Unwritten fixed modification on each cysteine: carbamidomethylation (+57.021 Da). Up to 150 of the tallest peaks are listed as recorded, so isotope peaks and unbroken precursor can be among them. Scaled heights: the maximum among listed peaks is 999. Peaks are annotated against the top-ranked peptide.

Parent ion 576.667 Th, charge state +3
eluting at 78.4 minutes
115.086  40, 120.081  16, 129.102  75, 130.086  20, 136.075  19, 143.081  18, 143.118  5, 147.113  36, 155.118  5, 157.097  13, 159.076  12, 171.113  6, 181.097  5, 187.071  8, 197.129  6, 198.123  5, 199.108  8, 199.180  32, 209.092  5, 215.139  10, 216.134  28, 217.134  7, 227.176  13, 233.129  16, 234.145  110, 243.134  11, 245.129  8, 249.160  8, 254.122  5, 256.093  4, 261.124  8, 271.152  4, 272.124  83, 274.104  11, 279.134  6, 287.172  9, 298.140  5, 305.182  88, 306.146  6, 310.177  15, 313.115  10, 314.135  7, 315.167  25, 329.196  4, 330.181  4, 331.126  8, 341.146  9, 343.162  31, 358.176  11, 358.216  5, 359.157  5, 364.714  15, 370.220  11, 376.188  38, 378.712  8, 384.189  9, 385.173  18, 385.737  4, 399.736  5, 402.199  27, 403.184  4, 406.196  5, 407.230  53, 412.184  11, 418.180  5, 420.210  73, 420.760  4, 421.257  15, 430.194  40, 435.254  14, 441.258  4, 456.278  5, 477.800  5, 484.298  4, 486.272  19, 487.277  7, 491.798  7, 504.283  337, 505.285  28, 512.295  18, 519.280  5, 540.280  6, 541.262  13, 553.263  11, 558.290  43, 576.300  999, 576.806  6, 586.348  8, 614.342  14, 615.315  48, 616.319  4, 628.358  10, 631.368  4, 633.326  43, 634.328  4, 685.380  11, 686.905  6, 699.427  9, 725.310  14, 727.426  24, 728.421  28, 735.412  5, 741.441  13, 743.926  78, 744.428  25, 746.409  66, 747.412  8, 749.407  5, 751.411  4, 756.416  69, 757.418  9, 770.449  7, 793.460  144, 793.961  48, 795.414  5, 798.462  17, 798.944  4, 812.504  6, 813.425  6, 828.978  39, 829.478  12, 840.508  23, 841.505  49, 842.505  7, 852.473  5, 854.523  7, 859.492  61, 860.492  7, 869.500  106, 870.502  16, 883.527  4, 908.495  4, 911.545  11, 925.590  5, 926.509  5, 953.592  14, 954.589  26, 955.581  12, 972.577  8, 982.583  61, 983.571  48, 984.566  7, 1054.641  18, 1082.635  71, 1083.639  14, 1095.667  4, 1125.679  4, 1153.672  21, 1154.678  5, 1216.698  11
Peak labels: a2 = 115.086, imm. F = 120.081, y1-H2O = 129.102, y1-NH3 = 130.086, imm. Y = 136.075, b2 = 143.081, int. AV-CO = 143.118, y1 = 147.113, int. AV = 171.113, int. LL-CO = 199.180, int. IE-CO = 215.139, int. PF-CO = 217.134, int. LL = 227.176, int. PY-CO = 233.129, int. IE = 243.134, int. PF = 245.129, int. PY = 261.124, int. NR = 271.152, y2 = 310.177, int. PPY = 358.176, int. PFL = 358.216, int. VNR = 370.220, b7++ = 378.712, y3 = 407.230, b8++ = 435.254, int. AVNR = 441.258, a5 = 484.298, y4-H2O = 486.272, y4-H2O iso1 = 487.277, b9++ = 491.798, y4 = 504.283, y4 iso1 = 505.285, b5 = 512.295, y5-H2O = 615.315, y5-H2O iso1 = 616.319, y5 = 633.326, y5 iso1 = 634.328, y11++ = 686.905, a7 = 728.421, y12-NH3++ = 735.412, y12++ = 743.926, y12++ iso1 = 744.428, y6 = 746.409, y6 iso1 = 747.412, b7 = 756.416, b7 iso1 = 757.418, y13++ = 793.460, y13++ iso1 = 793.961, y14++ = 828.978, y14++ iso1 = 829.478, a8 = 841.505, a8 iso1 = 842.505, b8-NH3 = 852.473, y7 = 859.492, y7 iso1 = 860.492, b8 = 869.500, b8 iso1 = 870.502, a9 = 954.589, y8 = 972.577, b9 = 982.583, b10 = 1095.667, y10 = 1216.698
Best candidate: AAVNRPFLLIEPPYK
Est. probability: 0.99
Modifications: none; Formula: C83H130N20O20; Calculated monoisotopic mass: 1726.9770 Da; Share of listed intensity explained: 45%; Backbone bonds with an ion: 13 of 14; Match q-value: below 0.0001; Organism: Pisum sativum

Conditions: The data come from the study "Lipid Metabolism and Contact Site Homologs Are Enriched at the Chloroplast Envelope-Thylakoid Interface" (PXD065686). Source species: Lathyrus oleraceus. Experimental condition: material: chloroplast membrane fraction; extract: sucrose gradient membrane fraction, in-gel tryptic digest. Peptides were produced with trypsin as the protease. The measurements were made on Orbitrap Eclipse.